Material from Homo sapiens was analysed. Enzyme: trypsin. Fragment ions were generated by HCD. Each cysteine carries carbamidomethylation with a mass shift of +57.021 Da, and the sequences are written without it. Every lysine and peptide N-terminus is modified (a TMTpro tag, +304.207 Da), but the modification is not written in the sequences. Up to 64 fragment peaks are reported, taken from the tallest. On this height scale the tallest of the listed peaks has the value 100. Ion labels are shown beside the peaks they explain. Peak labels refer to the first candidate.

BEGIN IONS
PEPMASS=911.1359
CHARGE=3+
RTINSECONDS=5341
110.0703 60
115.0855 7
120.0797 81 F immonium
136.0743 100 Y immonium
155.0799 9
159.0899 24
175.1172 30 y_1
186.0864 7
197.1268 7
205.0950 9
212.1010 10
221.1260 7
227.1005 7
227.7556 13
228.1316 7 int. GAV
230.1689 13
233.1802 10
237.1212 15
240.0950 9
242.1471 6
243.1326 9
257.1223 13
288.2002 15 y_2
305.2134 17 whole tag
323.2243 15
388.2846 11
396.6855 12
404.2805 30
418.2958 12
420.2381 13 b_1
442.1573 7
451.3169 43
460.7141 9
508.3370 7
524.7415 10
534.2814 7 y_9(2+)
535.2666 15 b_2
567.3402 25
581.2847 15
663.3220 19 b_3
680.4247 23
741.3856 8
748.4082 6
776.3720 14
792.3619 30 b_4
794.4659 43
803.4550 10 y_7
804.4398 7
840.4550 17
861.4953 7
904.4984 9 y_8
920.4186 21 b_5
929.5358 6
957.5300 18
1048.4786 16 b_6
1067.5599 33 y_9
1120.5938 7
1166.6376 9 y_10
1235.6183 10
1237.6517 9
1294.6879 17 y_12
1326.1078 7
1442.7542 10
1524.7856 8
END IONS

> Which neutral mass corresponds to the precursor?
2730.386 Da; that is (m/z − 1.00728) times 3.

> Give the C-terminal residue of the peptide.
That is arginine (R).

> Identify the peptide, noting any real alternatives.
DDQEQQLEFGAVYTATITEIR (very likely, 90%)

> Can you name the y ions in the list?
y1, y2, y7, y8, y9, y10 and y12.